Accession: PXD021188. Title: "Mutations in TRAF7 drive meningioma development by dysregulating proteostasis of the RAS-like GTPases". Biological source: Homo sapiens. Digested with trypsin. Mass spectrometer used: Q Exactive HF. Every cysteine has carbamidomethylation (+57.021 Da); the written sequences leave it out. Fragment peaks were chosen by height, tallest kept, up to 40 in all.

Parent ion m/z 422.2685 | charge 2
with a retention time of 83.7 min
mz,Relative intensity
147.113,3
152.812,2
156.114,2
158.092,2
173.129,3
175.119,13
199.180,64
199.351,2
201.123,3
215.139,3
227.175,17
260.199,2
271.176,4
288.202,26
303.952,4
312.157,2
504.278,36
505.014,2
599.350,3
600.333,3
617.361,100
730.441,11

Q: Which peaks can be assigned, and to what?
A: 175.119 -> y1 +R, 288.202 -> y2 +L, 504.278 -> y4 +SE, 617.361 -> y5 +I, 730.441 -> y6 +I, 227.175 -> b2 +LI, 158.092 -> y1-NH3, 271.176 -> y2-NH3, 599.350 -> y5-H2O, 600.333 -> y5-NH3, 199.180 -> a2, 173.129 -> int. IS-CO, 201.123 -> int. IS

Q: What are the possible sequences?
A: LIISELR
Confidence in the match: confident, 99%

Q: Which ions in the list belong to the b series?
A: b2.

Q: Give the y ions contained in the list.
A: y1, y2, y4, y5 and y6.

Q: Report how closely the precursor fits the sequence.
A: The calculated m/z comes out at 422.2686, for an error of -0.1 ppm.